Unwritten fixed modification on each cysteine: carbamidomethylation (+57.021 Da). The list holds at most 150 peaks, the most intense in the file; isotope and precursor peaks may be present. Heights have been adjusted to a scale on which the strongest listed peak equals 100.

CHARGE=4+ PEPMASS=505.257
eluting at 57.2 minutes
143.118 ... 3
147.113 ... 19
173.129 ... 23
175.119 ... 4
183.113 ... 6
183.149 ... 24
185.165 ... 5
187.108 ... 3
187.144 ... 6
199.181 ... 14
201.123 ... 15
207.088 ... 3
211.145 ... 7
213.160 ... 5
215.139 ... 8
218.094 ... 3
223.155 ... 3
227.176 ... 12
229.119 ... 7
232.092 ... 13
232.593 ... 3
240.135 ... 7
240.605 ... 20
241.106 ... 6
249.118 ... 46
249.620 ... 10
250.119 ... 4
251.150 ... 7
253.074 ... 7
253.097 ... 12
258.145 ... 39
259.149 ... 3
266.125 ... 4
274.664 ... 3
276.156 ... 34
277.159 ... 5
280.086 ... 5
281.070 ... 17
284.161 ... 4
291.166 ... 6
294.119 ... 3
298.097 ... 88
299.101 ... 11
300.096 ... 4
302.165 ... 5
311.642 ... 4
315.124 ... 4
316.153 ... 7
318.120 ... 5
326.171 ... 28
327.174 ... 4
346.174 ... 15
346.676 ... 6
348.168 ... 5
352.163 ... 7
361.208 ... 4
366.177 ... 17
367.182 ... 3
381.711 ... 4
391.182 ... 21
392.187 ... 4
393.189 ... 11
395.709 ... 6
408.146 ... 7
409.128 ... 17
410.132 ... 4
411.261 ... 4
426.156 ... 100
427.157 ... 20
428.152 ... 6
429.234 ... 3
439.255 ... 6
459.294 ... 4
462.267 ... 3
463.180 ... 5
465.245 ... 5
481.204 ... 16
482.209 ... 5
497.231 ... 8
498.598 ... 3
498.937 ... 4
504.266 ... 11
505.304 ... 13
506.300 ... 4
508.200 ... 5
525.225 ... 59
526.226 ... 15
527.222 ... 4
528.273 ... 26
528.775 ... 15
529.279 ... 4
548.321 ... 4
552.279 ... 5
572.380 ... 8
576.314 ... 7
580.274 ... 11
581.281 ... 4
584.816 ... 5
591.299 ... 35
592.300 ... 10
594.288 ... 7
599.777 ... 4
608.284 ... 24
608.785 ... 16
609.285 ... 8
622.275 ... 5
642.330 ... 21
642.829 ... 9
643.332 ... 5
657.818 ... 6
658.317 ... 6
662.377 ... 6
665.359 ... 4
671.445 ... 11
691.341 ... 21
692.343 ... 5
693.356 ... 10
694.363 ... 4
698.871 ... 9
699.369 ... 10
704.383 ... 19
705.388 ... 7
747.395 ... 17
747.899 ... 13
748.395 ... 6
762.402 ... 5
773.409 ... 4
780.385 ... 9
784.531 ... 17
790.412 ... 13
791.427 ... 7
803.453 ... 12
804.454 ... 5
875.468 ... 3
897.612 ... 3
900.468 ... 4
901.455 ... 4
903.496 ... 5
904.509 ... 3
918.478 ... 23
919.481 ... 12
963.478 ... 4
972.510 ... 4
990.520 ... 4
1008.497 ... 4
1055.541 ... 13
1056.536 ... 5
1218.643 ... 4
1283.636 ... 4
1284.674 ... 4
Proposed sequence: CHQVPIDLHDVLSLDEK
Conf.: very strong, 99%
Molecular formula: C87H140N24O29S
Monoisotopic mass: 2016.9939 Da
Share of listed intensity explained: 68%
Cleavages seen: 15 of 16
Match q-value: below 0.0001
Observed mass: 2016.999 Da
Order taken from the database: S13-L14
Marked peaks:
* 147.113 = y(1)
* 276.156 = y(2)
* 391.182 = y(3)
* 591.299 = y(5)
* 704.383 = y(6)
* 803.453 = y(7)
* 918.478 = y(8)
* 1055.541 = y(9)
* 528.273 = y(9)²⁺
* 584.816 = y(10)²⁺
* 642.330 = y(11)²⁺
* 698.871 = y(12)²⁺
* 747.395 = y(13)²⁺
* 498.598 = y(13)³⁺
* 465.245 = y(16)⁴⁺
* 298.097 = b(2)
* 426.156 = b(3)
* 525.225 = b(4)
* 622.275 = b(5)
* 311.642 = b(5)²⁺
* 963.478 = b(8)
* 608.284 = b(10)²⁺
* 657.818 = b(11)²⁺
* 258.145 = y(2)-H2O
* 900.468 = y(8)-H2O
* 901.455 = y(8)-NH3
* 280.086 = b(2)-H2O
* 408.146 = b(3)-H2O
* 409.128 = b(3)-NH3
* 508.200 = b(4)-NH3
* 497.231 = a(4)
* 173.129 = LS-CO internal
* 183.113 = LS-H2O internal
* 183.149 = PI-CO internal
* 185.165 = VL-CO internal
* 201.123 = LS internal
* 211.145 = PI internal
* 213.160 = VL internal
* 223.155 = LH-CO internal
* 229.119 = ID internal
* 251.150 = LH internal
* 266.125 = HQ internal
* 316.153 = SLD internal
* 326.171 = PID internal
* 352.163 = HDV internal
* 366.177 = DLH internal
* 429.234 = LSLD internal
* 439.255 = PIDL internal
* 481.204 = DLHD internal
* 576.314 = PIDLH internal
* 691.341 = PIDLHD internal
* 259.149 = y(2)-H2O 13C
* 277.159 = y(2) 13C
* 299.101 = b(2) 13C
* 327.174 = PID internal 13C
* 367.182 = DLH internal 13C
* 392.187 = y(3) 13C
* 410.132 = b(3)-NH3 13C
* 427.157 = b(3) 13C
* 482.209 = DLHD internal 13C
* 498.937 = y(13)³⁺ 13C
* 526.226 = b(4) 13C
* 528.775 = y(9)²⁺ 13C
* 529.279 = y(9)²⁺ 13C2
* 592.300 = y(5) 13C
* 608.785 = b(10)²⁺ 13C
* 609.285 = b(10)²⁺ 13C2
* 642.829 = y(11)²⁺ 13C
* 643.332 = y(11)²⁺ 13C2
* 658.317 = b(11)²⁺ 13C
* 692.343 = PIDLHD internal 13C
* 699.369 = y(12)²⁺ 13C
* 705.388 = y(6) 13C
* 747.899 = y(13)²⁺ 13C
* 748.395 = y(13)²⁺ 13C2
* 804.454 = y(7) 13C
* 919.481 = y(8) 13C
* 1056.536 = y(9) 13C

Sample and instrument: Enzyme: trypsin. The spectra were recorded with HCD fragmentation.